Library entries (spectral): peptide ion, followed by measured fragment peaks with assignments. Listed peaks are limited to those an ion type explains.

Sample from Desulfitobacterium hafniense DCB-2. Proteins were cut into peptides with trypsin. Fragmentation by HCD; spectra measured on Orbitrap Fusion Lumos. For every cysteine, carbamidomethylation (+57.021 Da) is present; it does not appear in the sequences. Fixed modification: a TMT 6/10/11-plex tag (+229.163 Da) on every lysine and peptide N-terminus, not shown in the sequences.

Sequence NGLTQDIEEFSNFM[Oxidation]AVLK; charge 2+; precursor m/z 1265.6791
m/z: 120.082 | i: 9 | ann: imm F
m/z: 230.172 | i: 81 | ann: whole tag
m/z: 316.221 | i: 11 | ann: a1
m/z: 344.216 | i: 31 | ann: b1
m/z: 345.143 | i: 8 | ann: internal TQD
m/z: 373.243 | i: 7 | ann: a2
m/z: 376.279 | i: 54 | ann: y1
m/z: 401.238 | i: 40 | ann: b2
m/z: 486.328 | i: 30 | ann: a3
m/z: 489.364 | i: 47 | ann: y2
m/z: 514.323 | i: 43 | ann: b3
m/z: 587.376 | i: 6 | ann: a4
m/z: 588.433 | i: 23 | ann: y3
m/z: 615.371 | i: 24 | ann: b4
m/z: 659.470 | i: 23 | ann: y4
m/z: 715.435 | i: 8 | ann: a5
m/z: 742.508 | i: 18 | ann: y5-CH4SO
m/z: 743.430 | i: 18 | ann: b5
m/z: 841.432 | i: 13 | ann: b6-NH3
m/z: 858.458 | i: 100 | ann: b6
m/z: 889.577 | i: 10 | ann: y6-CH4SO
m/z: 943.548 | i: 6 | ann: a7
m/z: 971.542 | i: 27 | ann: b7
m/z: 1003.621 | i: 6 | ann: y7-CH4SO
m/z: 1090.653 | i: 10 | ann: y8-CH4SO
m/z: 1100.586 | i: 31 | ann: b8
m/z: 1201.634 | i: 6 | ann: a9
m/z: 1229.629 | i: 30 | ann: b9
m/z: 1376.698 | i: 11 | ann: b10
m/z: 1377.701 | i: 13 | ann: b10+i
m/z: 1577.776 | i: 7 | ann: b12
m/z: 1578.776 | i: 8 | ann: b12+i
Certainty: 99%

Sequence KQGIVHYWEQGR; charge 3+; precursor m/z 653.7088
m/z: 110.072 | i: 90 | ann: imm H
m/z: 136.077 | i: 27 | ann: imm Y
m/z: 158.094 | i: 17 | ann: y1-NH3
m/z: 159.093 | i: 18 | ann: imm W
m/z: 175.120 | i: 35 | ann: y1
m/z: 230.172 | i: 100 | ann: whole tag
m/z: 232.142 | i: 16 | ann: y2
m/z: 237.136 | i: 16 | ann: internal VH
m/z: 273.137 | i: 19 | ann: internal HY-CO
m/z: 301.132 | i: 26 | ann: internal HY
m/z: 358.250 | i: 17 | ann: b2²⁺
m/z: 360.202 | i: 43 | ann: y3
m/z: 386.761 | i: 59 | ann: b3²⁺
m/z: 443.304 | i: 76 | ann: b4²⁺
m/z: 489.245 | i: 16 | ann: y4
m/z: 492.838 | i: 58 | ann: b5²⁺
m/z: 561.368 | i: 47 | ann: b6²⁺
m/z: 587.432 | i: 14 | ann: b1
m/z: 642.899 | i: 15 | ann: b7²⁺
m/z: 675.325 | i: 55 | ann: y5
m/z: 772.515 | i: 33 | ann: b3
m/z: 838.390 | i: 81 | ann: y6
m/z: 857.603 | i: 34 | ann: a4
m/z: 885.599 | i: 29 | ann: b4
m/z: 975.449 | i: 54 | ann: y7
m/z: 984.667 | i: 27 | ann: b5
m/z: 1074.518 | i: 19 | ann: y8
m/z: 1075.520 | i: 24 | ann: y8+i
Certainty: 99%

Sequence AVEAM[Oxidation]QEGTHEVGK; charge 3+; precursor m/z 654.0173
m/z: 110.072 | i: 77 | ann: imm H
m/z: 230.172 | i: 100 | ann: whole tag
m/z: 239.116 | i: 13 | ann: internal TH
m/z: 267.111 | i: 23 | ann: internal HE
m/z: 273.215 | i: 16 | ann: a1
m/z: 301.210 | i: 27 | ann: b1
m/z: 376.279 | i: 40 | ann: y1
m/z: 399.741 | i: 24 | ann: y5²⁺
m/z: 400.278 | i: 12 | ann: b2
m/z: 433.301 | i: 82 | ann: y2
m/z: 501.329 | i: 15 | ann: a3
m/z: 529.323 | i: 45 | ann: b3
m/z: 532.370 | i: 88 | ann: y3
m/z: 600.361 | i: 63 | ann: b4
m/z: 632.684 | i: 22 | ann: parent-CH4SO³⁺
m/z: 633.019 | i: 40 | ann: parent-CH4SO³⁺+i
m/z: 661.414 | i: 78 | ann: y4
m/z: 683.397 | i: 24 | ann: b5-CH4SO
m/z: 747.397 | i: 22 | ann: b5
m/z: 798.474 | i: 27 | ann: y5
m/z: 811.459 | i: 13 | ann: b6-CH4SO
m/z: 940.501 | i: 15 | ann: b7-CH4SO
m/z: 997.524 | i: 20 | ann: b8-CH4SO
m/z: 1098.571 | i: 18 | ann: b9-CH4SO
Certainty: 99%

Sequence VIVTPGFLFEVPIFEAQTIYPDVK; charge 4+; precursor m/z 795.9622
m/z: 120.082 | i: 80 | ann: imm F
m/z: 136.077 | i: 19 | ann: imm Y
m/z: 155.083 | i: 9 | ann: internal PG
m/z: 183.150 | i: 24 | ann: internal PI-CO
m/z: 211.145 | i: 24 | ann: internal PI
m/z: 213.088 | i: 12 | ann: internal PD
m/z: 230.172 | i: 15 | ann: whole tag
m/z: 233.166 | i: 10 | ann: internal FL-CO
m/z: 249.125 | i: 10 | ann: internal FE-CO
m/z: 261.162 | i: 12 | ann: internal FL
m/z: 277.120 | i: 31 | ann: internal FE
m/z: 302.151 | i: 7 | ann: internal PGF
m/z: 329.241 | i: 19 | ann: b1
m/z: 344.218 | i: 15 | ann: y4²⁺
m/z: 348.158 | i: 9 | ann: internal FEA
m/z: 358.215 | i: 13 | ann: internal PIF
m/z: 376.278 | i: 33 | ann: y1
m/z: 442.326 | i: 29 | ann: b2
m/z: 475.347 | i: 65 | ann: y2
m/z: 487.258 | i: 18 | ann: internal PIFE
m/z: 541.395 | i: 38 | ann: b3
m/z: 558.295 | i: 11 | ann: internal PIFEA
m/z: 590.375 | i: 20 | ann: y3
m/z: 624.432 | i: 19 | ann: b4-H2O
m/z: 642.443 | i: 80 | ann: b4
m/z: 687.428 | i: 100 | ann: y4
m/z: 850.492 | i: 45 | ann: y5
m/z: 915.592 | i: 14 | ann: a7
m/z: 943.586 | i: 62 | ann: b7
m/z: 963.575 | i: 7 | ann: y6
m/z: 1056.671 | i: 38 | ann: b8
m/z: 1064.621 | i: 9 | ann: y7
Certainty: 99%